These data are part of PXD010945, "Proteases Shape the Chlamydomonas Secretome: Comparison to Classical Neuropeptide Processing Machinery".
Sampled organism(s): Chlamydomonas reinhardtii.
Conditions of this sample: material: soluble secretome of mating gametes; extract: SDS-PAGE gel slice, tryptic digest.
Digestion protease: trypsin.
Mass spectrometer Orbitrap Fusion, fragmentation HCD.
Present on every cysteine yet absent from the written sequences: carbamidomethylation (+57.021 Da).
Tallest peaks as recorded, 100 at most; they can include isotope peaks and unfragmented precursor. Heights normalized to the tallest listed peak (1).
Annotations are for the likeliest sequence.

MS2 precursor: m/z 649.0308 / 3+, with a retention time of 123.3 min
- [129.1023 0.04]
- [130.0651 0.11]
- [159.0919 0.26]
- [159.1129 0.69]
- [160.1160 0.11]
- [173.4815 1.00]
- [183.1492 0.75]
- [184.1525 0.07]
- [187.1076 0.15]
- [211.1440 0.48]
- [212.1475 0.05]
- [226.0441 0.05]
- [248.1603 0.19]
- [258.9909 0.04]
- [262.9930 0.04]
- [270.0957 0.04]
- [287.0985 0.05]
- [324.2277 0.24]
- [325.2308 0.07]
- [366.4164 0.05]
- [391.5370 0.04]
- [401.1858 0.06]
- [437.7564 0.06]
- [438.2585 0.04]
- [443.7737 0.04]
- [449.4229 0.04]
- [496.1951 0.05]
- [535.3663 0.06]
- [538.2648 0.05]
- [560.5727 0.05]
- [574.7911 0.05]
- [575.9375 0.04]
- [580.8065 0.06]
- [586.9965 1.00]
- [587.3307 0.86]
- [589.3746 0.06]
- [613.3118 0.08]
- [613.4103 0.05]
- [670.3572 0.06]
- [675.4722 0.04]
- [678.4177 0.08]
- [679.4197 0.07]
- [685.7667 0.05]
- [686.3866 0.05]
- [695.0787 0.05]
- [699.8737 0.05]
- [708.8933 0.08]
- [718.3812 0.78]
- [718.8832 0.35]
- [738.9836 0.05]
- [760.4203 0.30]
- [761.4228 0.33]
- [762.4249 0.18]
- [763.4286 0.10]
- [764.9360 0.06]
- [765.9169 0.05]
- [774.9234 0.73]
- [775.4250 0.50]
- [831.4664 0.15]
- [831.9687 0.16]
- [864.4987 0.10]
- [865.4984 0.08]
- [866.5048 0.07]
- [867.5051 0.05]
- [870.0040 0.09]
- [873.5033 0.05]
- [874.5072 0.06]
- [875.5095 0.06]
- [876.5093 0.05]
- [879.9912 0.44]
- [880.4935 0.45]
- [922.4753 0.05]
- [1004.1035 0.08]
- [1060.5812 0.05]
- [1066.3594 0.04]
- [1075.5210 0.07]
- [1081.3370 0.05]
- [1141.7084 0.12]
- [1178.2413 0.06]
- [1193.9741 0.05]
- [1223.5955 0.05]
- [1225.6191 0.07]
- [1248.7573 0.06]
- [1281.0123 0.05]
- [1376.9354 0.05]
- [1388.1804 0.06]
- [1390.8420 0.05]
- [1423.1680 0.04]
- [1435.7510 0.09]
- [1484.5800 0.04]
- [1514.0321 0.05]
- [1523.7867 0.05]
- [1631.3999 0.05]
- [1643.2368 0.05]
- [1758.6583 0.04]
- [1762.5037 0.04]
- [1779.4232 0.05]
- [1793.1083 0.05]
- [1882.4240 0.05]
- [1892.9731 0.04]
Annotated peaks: none
Plausible peptides: unidentified
Measured neutral mass: 1944.071 Da